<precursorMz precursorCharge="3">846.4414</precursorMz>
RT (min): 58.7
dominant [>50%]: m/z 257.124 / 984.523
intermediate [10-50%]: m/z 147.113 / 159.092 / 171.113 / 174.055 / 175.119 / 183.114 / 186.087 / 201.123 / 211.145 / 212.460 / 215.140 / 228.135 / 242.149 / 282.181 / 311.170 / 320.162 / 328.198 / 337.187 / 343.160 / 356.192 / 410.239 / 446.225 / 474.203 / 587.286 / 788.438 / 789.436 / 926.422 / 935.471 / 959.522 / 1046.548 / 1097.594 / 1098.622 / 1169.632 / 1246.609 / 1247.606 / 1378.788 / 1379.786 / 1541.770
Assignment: AGQVVTIWAAGAGATHSPPTDLVW[+3.9949]K
Estimated probability: 35%
Neutral mass: 2536.302 Da
Fragment matches: 257.124 b3 | 159.092 imm W | 959.522 y8 | 356.192 b4 | 337.187 y2 | 1046.548 y9 | 147.113 y1 | 320.162 y2-NH3 | 186.087 internal GAG | 328.198 a4

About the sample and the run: Material from Homo sapiens was analysed. The sample: strain: A549; material: cells; extract: streptavidin pull-down of biotinylated proteins. Protease for the digest: trypsin. Mass spectrometer Q Exactive HF, fragmentation HCD.